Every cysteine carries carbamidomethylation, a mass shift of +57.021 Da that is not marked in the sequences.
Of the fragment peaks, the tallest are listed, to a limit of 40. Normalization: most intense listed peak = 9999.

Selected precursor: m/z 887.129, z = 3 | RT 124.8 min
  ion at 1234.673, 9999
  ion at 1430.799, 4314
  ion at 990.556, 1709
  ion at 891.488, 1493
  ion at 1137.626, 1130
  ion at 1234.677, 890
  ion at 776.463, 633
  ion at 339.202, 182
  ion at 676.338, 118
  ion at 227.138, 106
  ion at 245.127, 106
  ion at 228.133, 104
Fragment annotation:
* 776.463 = y6
* 891.488 = y7 +D
* 990.556 = y8 +V
* 1137.626 = y9 +F
* 1234.677 = y10 +P
* 1430.799 = y12 +PV
* 227.138 = b2 +[Acetyl]-AL
* 228.133 = internal LN
* 245.127 = internal PF
* 339.202 = internal PQL
Candidates, best first:
#1 [Acetyl]-ALNPQLYDNGTPVPFVDELFVLR (90%)
Modifications: acetylation on the N-terminus
Theoretical neutral mass: 2658.3694 Da
Protein match: GRAM domain-containing protein (LOC112284952, A9S1T9)
Observed mass: 2658.365 Da
Residues the ladder does not order: A1-L2, N3-T11, P12-V13, E18-R23

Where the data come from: Source organism: Physcomitrium patens. Digestion: trypsin. Measured on LTQ Orbitrap Velos.